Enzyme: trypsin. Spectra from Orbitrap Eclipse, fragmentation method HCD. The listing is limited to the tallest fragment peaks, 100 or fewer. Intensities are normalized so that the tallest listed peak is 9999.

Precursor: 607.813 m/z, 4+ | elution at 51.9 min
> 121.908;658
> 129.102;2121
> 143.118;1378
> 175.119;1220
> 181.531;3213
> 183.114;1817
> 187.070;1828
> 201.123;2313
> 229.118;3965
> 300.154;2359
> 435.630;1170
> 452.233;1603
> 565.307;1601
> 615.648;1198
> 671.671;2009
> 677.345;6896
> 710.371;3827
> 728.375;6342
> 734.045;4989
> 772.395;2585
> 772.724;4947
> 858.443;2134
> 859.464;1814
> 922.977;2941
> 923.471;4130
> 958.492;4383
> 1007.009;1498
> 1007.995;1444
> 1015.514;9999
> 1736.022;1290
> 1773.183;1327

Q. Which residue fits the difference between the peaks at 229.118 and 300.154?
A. The interval measures 71.036 and matches alanine (A), residue mass 71.037.

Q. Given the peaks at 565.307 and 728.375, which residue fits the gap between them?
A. The step is 163.068; tyrosine (Y) has residue mass 163.063 and matches it.

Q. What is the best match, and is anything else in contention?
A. IDAVNAETIREVC[+57.0215]TKYIYNR
Confidence in the match: 0.99

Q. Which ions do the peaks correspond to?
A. 175.119 (y1), 187.070 (internal-DA), 201.123 (a2), 229.118 (b2), 300.154 (b3), 452.233 (y3), 565.307 (y4), 615.648 (y14^3), 677.345 (y16^3), 710.371 (y17^3), 728.375 (y5), 734.045 (y18^3), 772.395 (y19^3), 772.724 (y19^3 iso1), 858.443 (y13^2), 922.977 (y14^2), 923.471 (b16-H2O^2), 958.492 (y15^2), 1007.009 (y16-NH3^2), 1015.514 (y16^2)

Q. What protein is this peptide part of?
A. Mitochondrial-processing peptidase subunit beta (PMPCB, O75439), residues 442 to 461.